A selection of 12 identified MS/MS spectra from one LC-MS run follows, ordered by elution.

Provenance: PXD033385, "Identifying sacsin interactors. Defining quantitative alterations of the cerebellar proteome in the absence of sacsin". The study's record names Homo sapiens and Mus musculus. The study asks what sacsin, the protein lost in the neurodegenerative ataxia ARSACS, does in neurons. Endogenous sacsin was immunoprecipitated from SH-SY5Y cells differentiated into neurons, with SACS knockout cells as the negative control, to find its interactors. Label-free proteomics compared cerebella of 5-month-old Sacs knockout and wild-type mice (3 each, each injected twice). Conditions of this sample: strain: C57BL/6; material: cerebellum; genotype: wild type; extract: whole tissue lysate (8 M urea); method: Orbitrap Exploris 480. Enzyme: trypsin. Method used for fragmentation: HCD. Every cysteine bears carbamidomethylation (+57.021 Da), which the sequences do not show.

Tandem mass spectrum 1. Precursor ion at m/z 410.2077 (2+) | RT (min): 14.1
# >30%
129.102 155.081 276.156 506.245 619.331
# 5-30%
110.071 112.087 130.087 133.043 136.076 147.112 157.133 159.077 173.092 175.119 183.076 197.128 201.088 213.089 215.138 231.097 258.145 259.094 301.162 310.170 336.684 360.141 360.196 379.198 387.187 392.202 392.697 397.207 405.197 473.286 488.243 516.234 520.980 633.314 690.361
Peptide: EALTEEK - 0.98
Chemical formula: C34H58N8O15 | Precursor neutral mass: 818.401 Da
Assignments: {"y1 +K": 147.112, "y2 +E": 276.156, "y3 +E": 405.197, "y4 +T": 506.245, "y5 +L": 619.331, "y5^2": 310.170, "y6 +A": 690.361, "b2 +EA": 201.088, "y1-H2O": 129.102, "y1-NH3": 130.087, "y2-H2O": 258.145, "y3-H2O": 387.187, "y5-H2O^2": 301.162, "y6-H2O^2": 336.684, "b2-H2O": 183.076, "b4-H2O": 397.207, "a2": 173.092, "int(LT-H2O)": 197.128, "int(LT)": 215.138, "int(TE)": 231.097, "int(EE)": 259.094, "int(TEE)": 360.141}

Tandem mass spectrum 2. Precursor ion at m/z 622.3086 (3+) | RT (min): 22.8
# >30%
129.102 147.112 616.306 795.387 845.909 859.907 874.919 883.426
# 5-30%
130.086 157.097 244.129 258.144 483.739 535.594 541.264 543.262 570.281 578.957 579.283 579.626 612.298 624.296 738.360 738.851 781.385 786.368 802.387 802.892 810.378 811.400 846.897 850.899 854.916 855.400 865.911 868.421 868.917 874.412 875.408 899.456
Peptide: VGSPSSRIDRADFSNEK - 0.99
Chemical formula: C77H125N25O29 | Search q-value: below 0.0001 | From protein: Acylphosphatase-2 (Acyp2, P56375) | Precursor neutral mass: 1863.904 Da
Assignments: {"y1 +K": 147.112, "y5": 624.296, "y8^2 +RAD": 483.739, "y14^2": 811.400, "y15^2 +S": 854.916, "y15^3": 570.281, "y16^2 +G": 883.426, "b2 +VG": 157.097, "b3 +S": 244.129, "b9": 899.456, "b14^2": 738.360, "b15^2 +N": 795.387, "b16^2 +E": 859.907, "y1-NH3": 130.086, "y2-H2O": 258.144, "y14-H2O^2": 802.387, "y14-NH3^2": 802.892, "y15-H2O^2": 845.909, "y16-NH3^2": 874.919, "b16-H2O^2": 850.899, "a2": 129.102, "prec-H2O^3": 616.306}

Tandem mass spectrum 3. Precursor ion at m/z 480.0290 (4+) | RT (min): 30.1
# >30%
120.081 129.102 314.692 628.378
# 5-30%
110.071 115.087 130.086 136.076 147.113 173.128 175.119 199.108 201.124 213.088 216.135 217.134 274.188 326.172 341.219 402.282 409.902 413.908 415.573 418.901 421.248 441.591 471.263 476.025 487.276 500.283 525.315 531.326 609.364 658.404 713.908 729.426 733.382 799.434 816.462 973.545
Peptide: KFSKPDLKPFTPEVRK - 0.99
Chemical formula: C90H145N23O23 | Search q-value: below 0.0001 | From protein: Microtubule-associated protein 1A (Map1a, Q9QYR6) | Precursor neutral mass: 1916.087 Da
Assignments: {"y1 +K": 147.113, "y3 +VR": 402.282, "y4 +E": 531.326, "y5 +P": 628.378, "y5^2": 314.692, "y6 +T": 729.426, "y8 +PF": 973.545, "y8^2": 487.276, "y12^2": 713.908, "b7": 816.462, "y1-H2O": 129.102, "y1-NH3": 130.086, "b7-NH3": 799.434, "int(TP)": 199.108, "int(PD)": 213.088, "int(SK)": 216.135, "int(PDL)": 326.172, "immonium F": 120.081}

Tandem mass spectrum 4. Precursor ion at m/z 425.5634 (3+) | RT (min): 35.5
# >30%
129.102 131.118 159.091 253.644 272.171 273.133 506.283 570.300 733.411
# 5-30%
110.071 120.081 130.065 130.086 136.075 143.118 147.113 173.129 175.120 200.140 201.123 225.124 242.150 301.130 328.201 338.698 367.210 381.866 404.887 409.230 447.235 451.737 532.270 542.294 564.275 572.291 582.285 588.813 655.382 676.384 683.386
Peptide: LQNWGGLPHPR - 0.99
Chemical formula: C58H87N19O14 | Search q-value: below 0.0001 | Precursor neutral mass: 1273.668 Da
Assignments: {"y1 +R": 175.120, "y2 +P": 272.171, "y3 +H": 409.230, "y4 +P": 506.283, "y4^2": 253.644, "y6 +GL": 676.384, "y6^2": 338.698, "y7 +G": 733.411, "y7^2": 367.210, "b2 +LQ": 242.150, "y8-NH3^2": 451.737, "b2-NH3": 225.124, "a3": 328.201, "int(NW-CO)": 273.133, "int(NW)": 301.130, "immonium H": 110.071, "immonium W": 159.091}

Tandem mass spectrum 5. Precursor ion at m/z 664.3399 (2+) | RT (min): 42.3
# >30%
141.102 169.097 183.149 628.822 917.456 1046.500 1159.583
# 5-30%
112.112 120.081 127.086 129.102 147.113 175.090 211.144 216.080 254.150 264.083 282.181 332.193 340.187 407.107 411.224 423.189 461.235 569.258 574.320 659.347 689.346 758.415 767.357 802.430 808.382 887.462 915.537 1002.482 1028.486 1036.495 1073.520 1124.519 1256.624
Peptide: APIEDLDLEGQK - 0.99
Chemical formula: C57H94N14O22 | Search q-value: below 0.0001 | Precursor neutral mass: 1326.665 Da
Assignments: {"y1 +K": 147.113, "y3 +GQ": 332.193, "y4 +E": 461.235, "y5 +L": 574.320, "y6 +D": 689.346, "y7 +L": 802.430, "y8 +D": 917.456, "y9 +E": 1046.500, "y10 +I": 1159.583, "y11^2 +P": 628.822, "b2 +AP": 169.097, "b3 +I": 282.181, "b4 +E": 411.224, "y1-H2O": 129.102, "y9-H2O": 1028.486, "a2": 141.102, "int(PI-CO)": 183.149, "int(PI)": 211.144, "int(PIE)": 340.187}

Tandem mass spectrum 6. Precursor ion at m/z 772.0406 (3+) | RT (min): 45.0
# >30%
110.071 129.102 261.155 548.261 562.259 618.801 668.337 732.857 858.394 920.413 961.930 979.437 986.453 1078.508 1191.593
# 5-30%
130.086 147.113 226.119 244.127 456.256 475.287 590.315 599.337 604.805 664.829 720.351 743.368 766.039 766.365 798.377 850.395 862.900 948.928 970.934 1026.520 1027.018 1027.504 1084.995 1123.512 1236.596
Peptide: ARLDSAEDQHLVEMEDTLNK - 0.99
Chemical formula: C95H156N28O37S | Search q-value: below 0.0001 | From protein: CAP-Gly domain-containing linker protein 1 (Clip1, Q922J3) | Precursor neutral mass: 2313.100 Da
Assignments: {"y1 +K": 147.113, "y2 +N": 261.155, "y4 +TL": 475.287, "y5 +D": 590.315, "y7 +ME": 850.395, "y8 +E": 979.437, "y9 +V": 1078.508, "y10 +L": 1191.593, "y11^2 +H": 664.829, "b4": 456.256, "b7 +SAE": 743.368, "b8 +D": 858.394, "b9 +Q": 986.453, "b10 +H": 1123.512, "b10^2": 562.259, "b11 +L": 1236.596, "b11^2": 618.801, "b12^2 +V": 668.337, "b13^2 +E": 732.857, "b14^2 +M": 798.377, "b15^2 +E": 862.900, "b16^2 +D": 920.413, "b17^2 +T": 970.934, "y1-H2O": 129.102, "y1-NH3": 130.086, "y2-NH3": 244.127, "y12-NH3^2": 720.351, "b17-H2O^2": 961.930, "prec-H2O^3": 766.039, "prec-NH3^3": 766.365, "immonium H": 110.071}

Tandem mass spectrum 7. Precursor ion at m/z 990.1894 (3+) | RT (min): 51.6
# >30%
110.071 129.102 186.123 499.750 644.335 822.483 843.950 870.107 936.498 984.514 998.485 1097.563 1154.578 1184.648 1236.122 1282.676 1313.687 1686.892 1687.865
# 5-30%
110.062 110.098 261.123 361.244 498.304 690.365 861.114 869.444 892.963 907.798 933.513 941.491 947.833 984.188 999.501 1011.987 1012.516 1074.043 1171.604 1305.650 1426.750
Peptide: ERLSASPQEVGKPYLESFQPNLHITK - 0.99
Chemical formula: C133H210N36O41 | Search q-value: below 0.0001 | From protein: Reticulon-4 (Rtn4, Q99P72) | Precursor neutral mass: 2967.546 Da
Assignments: {"y3 +ITK": 361.244, "y4 +H": 498.304, "y7 +PNL": 822.483, "y10 +SFQ": 1184.648, "y11 +E": 1313.687, "y12 +L": 1426.750, "y14 +PY": 1686.892, "y14^2": 843.950, "y16^2 +GK": 936.498, "b6": 644.335, "b8 +PQ": 869.444, "b9 +E": 998.485, "b9^2": 499.750, "b10 +V": 1097.563, "b11 +G": 1154.578, "b12 +K": 1282.676, "b13^2 +P": 690.365, "b16^2 +YLE": 892.963, "b19^2 +SFQ": 1074.043, "b22^2 +PNL": 1236.122, "y1-H2O": 129.102, "y8-NH3": 933.513, "prec-H2O^3": 984.188, "prec-NH3^3": 984.514, "int(GK)": 186.123, "int(PY)": 261.123, "immonium H": 110.071}

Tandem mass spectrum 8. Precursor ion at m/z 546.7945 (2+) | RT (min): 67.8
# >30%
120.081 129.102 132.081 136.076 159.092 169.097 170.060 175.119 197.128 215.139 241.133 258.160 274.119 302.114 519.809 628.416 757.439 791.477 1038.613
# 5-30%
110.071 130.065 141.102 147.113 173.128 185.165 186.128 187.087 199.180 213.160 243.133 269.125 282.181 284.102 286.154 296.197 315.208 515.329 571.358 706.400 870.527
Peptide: DWYLQLVR - 0.99
Chemical formula: C52H77N13O13 | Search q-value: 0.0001 | From protein: Huntingtin (Htt, P42859) | Precursor neutral mass: 1091.574 Da
Assignments: {"y1 +R": 175.119, "y4 +QLV": 515.329, "y5 +L": 628.416, "y6 +Y": 791.477, "b2 +DW": 302.114, "b2-H2O": 284.102, "a2": 274.119, "immonium Y": 136.076, "immonium W": 159.092}

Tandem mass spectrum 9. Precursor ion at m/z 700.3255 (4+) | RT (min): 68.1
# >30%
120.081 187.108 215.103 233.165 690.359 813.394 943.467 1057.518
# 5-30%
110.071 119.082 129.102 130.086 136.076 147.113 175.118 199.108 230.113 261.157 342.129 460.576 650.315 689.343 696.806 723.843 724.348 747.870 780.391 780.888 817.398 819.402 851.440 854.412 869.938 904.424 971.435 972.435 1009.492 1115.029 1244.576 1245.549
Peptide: DVEPEDPMFLMDPFAIHRQHMSR - 0.90
Chemical formula: C122H184N34O36S3 | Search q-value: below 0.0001 | Precursor neutral mass: 2797.273 Da
Assignments: {"y1 +R": 175.118, "y11^2": 690.359, "y11^3": 460.576, "y12^2 +D": 747.870, "y13^2 +M": 813.394, "y14^2 +L": 869.938, "y15^2 +F": 943.467, "y17^2 +PM": 1057.518, "y18^2 +D": 1115.029, "b2 +DV": 215.103, "a2": 187.108, "int(FL-CO)": 233.165, "int(FL)": 261.157, "int(PED)": 342.129, "immonium H": 110.071, "immonium F": 120.081}

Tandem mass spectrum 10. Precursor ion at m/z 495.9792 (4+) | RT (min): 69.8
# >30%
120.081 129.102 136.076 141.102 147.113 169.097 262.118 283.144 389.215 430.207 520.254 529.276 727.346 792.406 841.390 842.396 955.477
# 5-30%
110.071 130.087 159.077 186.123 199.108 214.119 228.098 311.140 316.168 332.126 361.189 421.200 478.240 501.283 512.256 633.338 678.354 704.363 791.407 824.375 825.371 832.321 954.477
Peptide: YFDSFGDLSSASAIMGNAK - 0.90
Chemical formula: C87H129N21O30S | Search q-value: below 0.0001 | Precursor neutral mass: 1979.888 Da
Assignments: {"y1 +K": 147.113, "y4 +GNA": 389.215, "y5 +M": 520.254, "y6 +I": 633.338, "y8 +SA": 791.407, "b2 +YF": 311.140, "b7": 832.321, "y1-H2O": 129.102, "y1-NH3": 130.087, "a2": 283.144, "int(AIM)": 316.168, "immonium F": 120.081, "immonium Y": 136.076}

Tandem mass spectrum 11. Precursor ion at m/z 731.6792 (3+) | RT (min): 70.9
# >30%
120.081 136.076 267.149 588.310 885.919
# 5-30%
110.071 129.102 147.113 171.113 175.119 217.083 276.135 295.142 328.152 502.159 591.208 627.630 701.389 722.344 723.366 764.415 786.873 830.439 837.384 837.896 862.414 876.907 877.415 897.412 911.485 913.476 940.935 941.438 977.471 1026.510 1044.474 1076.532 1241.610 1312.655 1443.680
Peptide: FFQPTEMASQDFFQRWK - 0.99
Chemical formula: C103H141N25O27S | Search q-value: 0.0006 | Precursor neutral mass: 2192.016 Da
Assignments: {"y1 +K": 147.113, "y5": 764.415, "y6 +F": 911.485, "y7 +D": 1026.510, "y9 +SQ": 1241.610, "y10 +A": 1312.655, "y11 +M": 1443.680, "y11^2": 722.344, "y12^2 +E": 786.873, "y13^2 +T": 837.384, "y14^2 +P": 885.919, "b2 +FF": 295.142, "y1-H2O": 129.102, "y14-H2O^2": 876.907, "y14-NH3^2": 877.415, "y15-H2O^2": 940.935, "y15-NH3^2": 941.438, "a2": 267.149, "int(FQ)": 276.135, "int(PTE)": 328.152, "immonium F": 120.081}

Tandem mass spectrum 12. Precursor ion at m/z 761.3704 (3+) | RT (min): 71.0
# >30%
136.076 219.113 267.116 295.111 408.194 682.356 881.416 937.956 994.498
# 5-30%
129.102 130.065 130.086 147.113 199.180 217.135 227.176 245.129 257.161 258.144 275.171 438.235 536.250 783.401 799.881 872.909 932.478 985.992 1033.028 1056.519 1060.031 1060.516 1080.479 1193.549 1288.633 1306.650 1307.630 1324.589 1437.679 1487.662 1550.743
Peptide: YMLLYGDRVDSWTPFYQK - 0.99
Chemical formula: C108H152N24O29S | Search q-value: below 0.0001 | From protein: Contactin-associated protein 1 (Cntnap1, O54991) | Precursor neutral mass: 2281.089 Da
Assignments: {"y1 +K": 147.113, "y2 +Q": 275.171, "y3 +Y": 438.235, "y5 +PF": 682.356, "y6 +T": 783.401, "y8 +SW": 1056.519, "y13^2": 799.881, "y14^2 +Y": 881.416, "y15^2 +L": 937.956, "y16^2 +L": 994.498, "b2 +YM": 295.111, "b3 +L": 408.194, "y1-H2O": 129.102, "y1-NH3": 130.086, "y2-H2O": 257.161, "y2-NH3": 258.144, "y14-NH3^2": 872.909, "y16-NH3^2": 985.992, "a2": 267.116, "int(LL-CO)": 199.180, "int(ML-CO)": 217.135, "int(LL)": 227.176, "int(ML)": 245.129, "int(PFYQ)": 536.250, "immonium Y": 136.076}